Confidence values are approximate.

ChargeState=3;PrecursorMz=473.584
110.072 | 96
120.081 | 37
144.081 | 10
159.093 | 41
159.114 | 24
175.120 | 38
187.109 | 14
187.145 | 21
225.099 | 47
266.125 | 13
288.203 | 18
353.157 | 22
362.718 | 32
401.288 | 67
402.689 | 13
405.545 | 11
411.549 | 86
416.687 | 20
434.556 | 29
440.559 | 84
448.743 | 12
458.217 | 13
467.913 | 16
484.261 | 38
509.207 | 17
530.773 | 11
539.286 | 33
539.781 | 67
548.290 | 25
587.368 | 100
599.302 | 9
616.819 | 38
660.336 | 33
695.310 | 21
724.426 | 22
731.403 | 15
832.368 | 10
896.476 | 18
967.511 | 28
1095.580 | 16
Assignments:
  110.072 imm H
  159.093 imm W
  159.114 a2
  175.120 y1
  187.109 b2
  225.099 internal SH
  266.125 internal HQ
  288.203 y2
  353.157 internal SHQ
  362.718 y5++
  401.288 y3
  411.549 y10+++
  416.687 b8++
  440.559 y11+++
  448.743 y7++
  484.261 y8++
  539.286 y9-H2O++
  539.781 y9-NH3++
  548.290 y9++
  587.368 y4
  616.819 y10++
  660.336 y11++
  695.310 b7
  724.426 y5
  832.368 b8
  896.476 y7
  967.511 y8
  1095.580 y9
Proposed peptide: VSHQAGDHWLIR, almost certain
Chemical formula: C63H95N21O17 | Calculated monoisotopic mass: 1417.7215 Da | Matched intensity: 84% | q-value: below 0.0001 | Organism: Homo sapiens | Neutral mass: 1417.730 Da | Residues whose order the peaks leave open: G6-D7

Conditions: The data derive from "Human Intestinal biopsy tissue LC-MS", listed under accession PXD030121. Sampled organism(s): Homo sapiens. Experimental condition: material: colon biopsy tissue; clinical group: severe ulcerative colitis; treatment: none (no infliximab history). Proteolysis was carried out with trypsin. Setup: Orbitrap Exploris 480, HCD.